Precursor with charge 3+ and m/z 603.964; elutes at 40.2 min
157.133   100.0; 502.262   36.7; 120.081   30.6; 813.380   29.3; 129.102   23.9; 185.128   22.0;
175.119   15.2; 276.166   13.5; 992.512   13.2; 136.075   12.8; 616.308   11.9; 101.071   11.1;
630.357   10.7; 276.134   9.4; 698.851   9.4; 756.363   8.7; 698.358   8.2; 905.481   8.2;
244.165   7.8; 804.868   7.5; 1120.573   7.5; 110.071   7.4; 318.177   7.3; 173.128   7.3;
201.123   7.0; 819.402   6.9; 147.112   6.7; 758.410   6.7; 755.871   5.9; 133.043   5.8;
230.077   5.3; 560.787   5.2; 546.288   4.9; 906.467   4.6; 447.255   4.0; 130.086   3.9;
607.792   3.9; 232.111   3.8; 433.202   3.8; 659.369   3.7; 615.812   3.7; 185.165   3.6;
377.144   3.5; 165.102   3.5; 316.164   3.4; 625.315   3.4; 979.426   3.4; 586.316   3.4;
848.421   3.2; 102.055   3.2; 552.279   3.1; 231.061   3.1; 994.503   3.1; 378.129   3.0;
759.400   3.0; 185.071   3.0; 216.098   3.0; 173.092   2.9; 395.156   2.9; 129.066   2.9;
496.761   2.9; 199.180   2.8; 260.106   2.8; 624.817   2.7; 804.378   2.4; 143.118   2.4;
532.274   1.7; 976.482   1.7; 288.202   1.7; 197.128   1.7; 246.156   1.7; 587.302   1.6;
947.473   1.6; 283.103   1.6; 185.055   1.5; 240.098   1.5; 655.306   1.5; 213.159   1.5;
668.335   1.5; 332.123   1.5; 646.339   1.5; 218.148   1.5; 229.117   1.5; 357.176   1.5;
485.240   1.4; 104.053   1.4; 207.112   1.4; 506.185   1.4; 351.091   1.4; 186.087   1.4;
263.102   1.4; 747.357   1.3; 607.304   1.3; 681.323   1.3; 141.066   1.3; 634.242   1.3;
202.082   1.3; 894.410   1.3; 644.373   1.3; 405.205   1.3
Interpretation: AIN(+0.98)DFQQSFQKPETR (moderate); or AINDFQ(+0.98)QSFQKPETR (very weak)
Localization is not certain.
Neutral mass: 1808.870 Da
Fragment matches (first sequence):
- y1, 175.119
- y2, 276.166
- y3, 405.205
- y4, 502.262
- y5, 630.357
- y6, 758.410
- y7, 905.481
- y8, 992.512
- y8^2, 496.761
- y9, 1120.573
- y9^2, 560.787
- y10^2, 624.817
- y11^2, 698.358
- y12^2, 755.871
- y13^2, 813.380
- b2, 185.128
- y4-17, 485.240
- y9-17^2, 552.279
- y10-18^2, 615.812
- y10-17^2, 616.308
- y12-17^2, 747.357
- y13-18^2, 804.378
- y13-17^2, 804.868
- a2, 157.133
- internal IN(+0.98)-28, 201.123
- internal QS, 216.098
- internal IN(+0.98), 229.117
- internal N(+0.98)D, 231.061
- internal DF, 263.102
- internal FQ, 276.134
- internal N(+0.98)DF, 378.129
- internal N(+0.98)DFQ, 506.185
- Imm-Q, 101.071
- Imm-E, 102.055
- Imm-F, 120.081
- y10^2 M+1, 625.315

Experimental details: The sample is from Homo sapiens. Sample conditions: material: ejaculated spermatozoa. The protease here was trypsin. Ions fragmented via HCD.